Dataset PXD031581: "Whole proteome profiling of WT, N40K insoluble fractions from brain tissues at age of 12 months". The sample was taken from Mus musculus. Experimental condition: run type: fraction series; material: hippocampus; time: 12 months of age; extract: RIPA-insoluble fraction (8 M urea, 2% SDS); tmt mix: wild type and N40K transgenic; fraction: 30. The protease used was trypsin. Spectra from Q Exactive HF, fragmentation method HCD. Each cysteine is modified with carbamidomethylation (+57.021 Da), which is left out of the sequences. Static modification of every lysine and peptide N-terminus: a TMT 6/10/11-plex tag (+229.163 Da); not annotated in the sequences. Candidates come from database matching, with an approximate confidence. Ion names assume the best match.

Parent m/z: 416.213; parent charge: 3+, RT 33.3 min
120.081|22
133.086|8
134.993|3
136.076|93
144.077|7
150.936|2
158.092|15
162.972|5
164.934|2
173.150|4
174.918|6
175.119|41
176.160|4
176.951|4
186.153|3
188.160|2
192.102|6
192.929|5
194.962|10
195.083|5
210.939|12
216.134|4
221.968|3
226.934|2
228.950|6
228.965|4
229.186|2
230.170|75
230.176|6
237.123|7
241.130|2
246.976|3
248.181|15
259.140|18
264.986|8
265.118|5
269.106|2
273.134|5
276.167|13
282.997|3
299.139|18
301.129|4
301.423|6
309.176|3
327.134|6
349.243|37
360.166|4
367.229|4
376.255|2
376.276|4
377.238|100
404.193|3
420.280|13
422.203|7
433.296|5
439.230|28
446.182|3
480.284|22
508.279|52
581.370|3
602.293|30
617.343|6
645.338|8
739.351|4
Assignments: 175.119 [y1 +R], 276.167 [y2 +T], 439.230 [y3 +Y], 602.293 [y4 +Y], 739.351 [y5 +H], 377.238 [b1 +F], 508.279 [b2 +M], 645.338 [b3 +H], 158.092 [y1-NH3], 259.140 [y2-NH3], 422.203 [y3-NH3], 349.243 [a1], 480.284 [a2], 617.343 [a3], 237.123 [int. YT-CO], 265.118 [int. YT], 269.106 [int. MH], 273.134 [int. HY-CO], 299.139 [int. YY-CO], 301.129 [int. HY], 327.134 [int. YY], 120.081 [imm(F)], 136.076 [imm(Y)], 230.170 [cleaved tag]
Call: FMHYYTR [high, 99%]
Molecular formula: C56[13C]4H84N13[15N]O13S; Matched intensity: 76%; Cleavages seen: 6 of 6; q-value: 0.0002; Measured neutral mass: 1245.617 Da; Residues the ladder does not order: none